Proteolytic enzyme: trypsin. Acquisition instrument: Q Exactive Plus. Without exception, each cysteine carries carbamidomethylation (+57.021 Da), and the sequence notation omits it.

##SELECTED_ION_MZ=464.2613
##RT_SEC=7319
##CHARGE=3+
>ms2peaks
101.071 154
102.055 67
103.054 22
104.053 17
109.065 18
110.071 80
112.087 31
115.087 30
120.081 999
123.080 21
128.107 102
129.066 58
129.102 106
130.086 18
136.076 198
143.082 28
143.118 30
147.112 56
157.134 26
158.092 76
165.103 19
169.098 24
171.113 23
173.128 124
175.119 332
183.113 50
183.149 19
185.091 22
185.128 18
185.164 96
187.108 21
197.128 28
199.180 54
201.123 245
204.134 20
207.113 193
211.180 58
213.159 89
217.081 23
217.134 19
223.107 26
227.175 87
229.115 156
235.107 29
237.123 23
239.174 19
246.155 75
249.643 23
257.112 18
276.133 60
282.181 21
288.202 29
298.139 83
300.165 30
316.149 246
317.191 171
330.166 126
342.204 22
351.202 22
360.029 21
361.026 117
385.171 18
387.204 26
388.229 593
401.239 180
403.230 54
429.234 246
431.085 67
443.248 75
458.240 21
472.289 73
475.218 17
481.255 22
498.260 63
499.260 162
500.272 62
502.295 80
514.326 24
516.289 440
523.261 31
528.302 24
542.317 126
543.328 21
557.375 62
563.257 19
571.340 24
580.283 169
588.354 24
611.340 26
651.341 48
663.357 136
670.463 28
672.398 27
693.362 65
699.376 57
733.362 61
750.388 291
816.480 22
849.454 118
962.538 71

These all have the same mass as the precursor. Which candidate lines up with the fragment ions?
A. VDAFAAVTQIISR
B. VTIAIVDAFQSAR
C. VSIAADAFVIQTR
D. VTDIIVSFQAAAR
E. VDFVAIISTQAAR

D
Matched b and y ions by option: 2 for A, 3 for B, 2 for C, 13 for D and 3 for E.

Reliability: 99%
Fragment ions: imm Q 101.07, imm R-NH3 112.09, internal AA-CO 115.09, imm F 120.08, internal AA 143.08, y1-NH3 158.09, internal VS-H2O 169.10, a2 173.13, y1 175.12, b2-H2O 183.11, internal IV-CO 185.16, internal VS 187.11, internal II-CO 199.18, b2 201.12, internal SF-CO 207.11, internal IV 213.16, internal TD 217.08, internal II 227.18, internal SF 235.11, y2 246.16, internal FQ 276.13, b3-H2O 298.14, y3-NH3 300.17, b3 316.15, y3 317.19, internal TDI 330.17, internal DII 342.20, y4 388.23, a4 401.24, b4 429.23, internal TDII 443.25, y5-NH3 499.26, a5 514.33, y5 516.29, b5 542.32, y6 663.36, y7-NH3 733.36, y7 750.39, y8 849.45, y9 962.54